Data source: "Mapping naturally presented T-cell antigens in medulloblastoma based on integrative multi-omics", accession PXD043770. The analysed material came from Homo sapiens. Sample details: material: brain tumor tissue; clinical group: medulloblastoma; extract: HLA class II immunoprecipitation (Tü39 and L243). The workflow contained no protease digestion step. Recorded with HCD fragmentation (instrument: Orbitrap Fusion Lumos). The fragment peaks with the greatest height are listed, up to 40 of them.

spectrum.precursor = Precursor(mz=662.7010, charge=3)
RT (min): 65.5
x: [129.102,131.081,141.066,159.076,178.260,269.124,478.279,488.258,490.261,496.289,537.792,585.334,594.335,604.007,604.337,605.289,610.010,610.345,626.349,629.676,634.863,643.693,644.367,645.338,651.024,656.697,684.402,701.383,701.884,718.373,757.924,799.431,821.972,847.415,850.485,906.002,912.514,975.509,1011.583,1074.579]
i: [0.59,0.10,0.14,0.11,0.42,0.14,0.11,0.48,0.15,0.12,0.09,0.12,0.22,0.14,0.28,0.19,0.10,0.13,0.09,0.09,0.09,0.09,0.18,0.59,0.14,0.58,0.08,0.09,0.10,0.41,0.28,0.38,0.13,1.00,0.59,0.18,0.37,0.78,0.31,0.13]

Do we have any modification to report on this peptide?
None.

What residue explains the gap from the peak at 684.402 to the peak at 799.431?
Gap of 115.029 observed, consistent with residue mass 115.027 for aspartate (D).

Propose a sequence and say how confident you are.
GTQGKIVDLVKELDRDTV 99%

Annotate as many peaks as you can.
a2 at 131.081 | b2-H2O at 141.066 | b2 at 159.076 | b3-H2O at 269.124 | y8²⁺ at 488.258 | y4 at 490.261 | y9²⁺ at 537.792 | b6 at 585.334 | y10²⁺ at 594.335 | y5 at 605.289 | y16³⁺ at 610.010 | y16³⁺ isotope at 610.345 | b12-NH3²⁺ at 626.349 | b12²⁺ at 634.863 | y17³⁺ at 643.693 | p-H2O³⁺ at 656.697 | b7 at 684.402 | y12²⁺ at 701.383 | y12²⁺ isotope at 701.884 | y6 at 718.373 | y13²⁺ at 757.924 | b8 at 799.431 | y14²⁺ at 821.972 | y7 at 847.415 | y15²⁺ at 850.485 | y16-NH3²⁺ at 906.002 | b9 at 912.514 | y8 at 975.509 | b10 at 1011.583 | y9 at 1074.579